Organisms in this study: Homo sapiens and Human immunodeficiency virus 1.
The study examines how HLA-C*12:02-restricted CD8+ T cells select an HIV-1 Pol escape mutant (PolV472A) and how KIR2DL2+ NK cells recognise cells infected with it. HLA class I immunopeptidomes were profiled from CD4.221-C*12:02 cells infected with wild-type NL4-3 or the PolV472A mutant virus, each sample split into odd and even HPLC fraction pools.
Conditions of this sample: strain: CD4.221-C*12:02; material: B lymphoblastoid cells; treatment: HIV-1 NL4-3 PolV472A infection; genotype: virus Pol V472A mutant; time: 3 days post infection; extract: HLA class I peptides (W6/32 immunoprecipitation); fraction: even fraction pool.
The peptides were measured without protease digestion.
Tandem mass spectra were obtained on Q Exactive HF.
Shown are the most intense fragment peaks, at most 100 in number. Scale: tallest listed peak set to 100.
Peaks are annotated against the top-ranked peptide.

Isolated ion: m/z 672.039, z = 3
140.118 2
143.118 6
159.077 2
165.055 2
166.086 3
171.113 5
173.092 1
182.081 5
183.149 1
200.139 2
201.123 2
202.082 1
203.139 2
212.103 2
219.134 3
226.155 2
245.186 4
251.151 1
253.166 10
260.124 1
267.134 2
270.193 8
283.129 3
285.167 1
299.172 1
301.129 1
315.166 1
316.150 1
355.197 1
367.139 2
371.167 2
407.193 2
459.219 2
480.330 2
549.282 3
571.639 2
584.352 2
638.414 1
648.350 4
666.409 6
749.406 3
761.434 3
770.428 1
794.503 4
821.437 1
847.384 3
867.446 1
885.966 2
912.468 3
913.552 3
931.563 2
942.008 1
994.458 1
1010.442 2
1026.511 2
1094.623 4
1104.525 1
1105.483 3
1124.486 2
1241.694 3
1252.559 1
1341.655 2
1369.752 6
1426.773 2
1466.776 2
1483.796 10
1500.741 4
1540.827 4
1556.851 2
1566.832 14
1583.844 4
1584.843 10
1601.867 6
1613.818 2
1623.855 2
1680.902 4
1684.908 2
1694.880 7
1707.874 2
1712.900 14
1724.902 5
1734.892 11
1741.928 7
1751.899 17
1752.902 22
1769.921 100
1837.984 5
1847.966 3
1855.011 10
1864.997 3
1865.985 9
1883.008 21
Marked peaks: 143.12: internal-GL-CO | 171.11: internal-GL | 245.19: y2+ | 253.17: b2-NH3+ | 270.19: b2+ | 299.17: internal-QGL | 301.13: internal-HY | 480.33: b4+ | 638.41: a5+ | 666.41: b5+ | 794.50: b6+ | 913.55: b7-H2O+ | 931.56: b7+ | 942.01: b15++ | 1094.62: b8+ | 1241.69: b9+ | 1369.75: b10+ | 1466.78: b11-NH3+ | 1483.80: b11+ | 1556.85: a12+ | 1566.83: b12-H2O+ | 1584.84: b12+ | 1684.91: a13+ | 1694.88: b13-H2O+ | 1712.90: b13+ | 1741.93: a14+ | 1751.90: b14-H2O+ | 1752.90: b14-NH3+ | 1769.92: b14+ | 1855.01: a15+ | 1865.00: b15-H2O+ | 1865.99: b15-NH3+ | 1883.01: b15+
Suggested sequence: IRPLWKHYFQNTQGLI
Assignment confidence: 99%
Modified residues: none; Elemental formula: C96H144N26O22; Protein's organism: Homo sapiens; Neutral mass: 2013.095 Da